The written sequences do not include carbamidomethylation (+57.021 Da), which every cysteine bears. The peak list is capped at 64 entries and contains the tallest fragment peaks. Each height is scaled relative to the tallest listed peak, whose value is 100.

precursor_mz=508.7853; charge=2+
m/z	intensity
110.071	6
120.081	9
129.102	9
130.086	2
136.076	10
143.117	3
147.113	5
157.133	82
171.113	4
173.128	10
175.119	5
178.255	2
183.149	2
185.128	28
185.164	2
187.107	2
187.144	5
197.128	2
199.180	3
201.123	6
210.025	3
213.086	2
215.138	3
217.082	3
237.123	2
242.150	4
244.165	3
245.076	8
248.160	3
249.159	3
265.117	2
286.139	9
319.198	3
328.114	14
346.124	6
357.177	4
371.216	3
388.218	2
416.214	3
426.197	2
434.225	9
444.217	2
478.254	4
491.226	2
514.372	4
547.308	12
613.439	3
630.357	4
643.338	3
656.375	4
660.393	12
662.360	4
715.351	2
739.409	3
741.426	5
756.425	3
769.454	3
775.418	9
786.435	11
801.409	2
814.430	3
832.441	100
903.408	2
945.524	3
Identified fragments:
147.113 y1 +K
248.160 y2 +T
319.198 y3 +A
434.225 y4 +S(+27.99)
547.308 y5 +I
660.393 y6 +L
775.418 y7 +D
832.441 y8 +G
945.524 y9 +L
185.128 b2 +AL
242.150 b3 +G
357.177 b4 +D
129.102 y1-H2O
130.086 y1-NH3
416.214 y4-H2O
814.430 y8-H2O
157.133 a2
143.117 internal-LG-CO
171.113 internal-LG
286.139 internal-LGD
Best candidate: ALGDLIS(+27.99)ATK
P(correct): 90%
Runners-up: nothing close
Modified residues: formylation on S7; Elemental formula: C44H77N11O16; Backbone bonds with an ion: 9 of 9; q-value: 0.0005; Source protein: Talin-1 (TLN1, Q9Y490); Position in protein: 2090-2099; Species: Homo sapiens; Order not fixed by the main ion series: none

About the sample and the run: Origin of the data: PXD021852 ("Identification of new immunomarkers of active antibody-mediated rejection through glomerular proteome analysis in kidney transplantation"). The sample was sourced from Homo sapiens. Experimental condition: material: laser-microdissected glomeruli from FFPE kidney allograft biopsy. The peptides come from proteins digested with trypsin. Acquired on Orbitrap Fusion Lumos.